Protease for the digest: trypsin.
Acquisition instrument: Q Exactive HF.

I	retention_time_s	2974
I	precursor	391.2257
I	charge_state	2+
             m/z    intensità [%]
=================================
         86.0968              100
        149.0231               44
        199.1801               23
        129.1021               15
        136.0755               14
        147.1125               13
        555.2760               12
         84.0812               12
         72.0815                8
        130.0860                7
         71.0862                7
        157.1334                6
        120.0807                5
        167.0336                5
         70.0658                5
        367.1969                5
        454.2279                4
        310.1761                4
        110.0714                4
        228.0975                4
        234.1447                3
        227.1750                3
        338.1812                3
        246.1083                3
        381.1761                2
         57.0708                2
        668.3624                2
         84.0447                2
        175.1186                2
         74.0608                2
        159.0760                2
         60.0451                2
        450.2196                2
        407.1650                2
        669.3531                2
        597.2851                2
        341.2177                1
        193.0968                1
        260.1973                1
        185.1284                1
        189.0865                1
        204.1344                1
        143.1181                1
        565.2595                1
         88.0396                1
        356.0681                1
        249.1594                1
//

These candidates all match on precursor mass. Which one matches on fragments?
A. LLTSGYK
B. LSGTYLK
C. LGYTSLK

Select A (LLTSGYK). Matched b and y fragment ions: 7 for A, 3 for B and 3 for C.

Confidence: 99%
Ion assignments: 147.1125: y1 +K; 310.1761: y2 +Y; 367.1969: y3 +G; 454.2279: y4 +S; 555.2760: y5 +T; 668.3624: y6 +L; 227.1750: b2 +LL; 129.1021: y1-H2O; 130.0860: y1-NH3; 199.1801: a2; 189.0865: internal TS; 228.0975: internal TSG-H2O; 246.1083: internal TSG; 60.0451: S immonium; 74.0608: T immonium; 84.0812: K-NH3 immonium; 86.0968: L/I immonium; 136.0755: Y immonium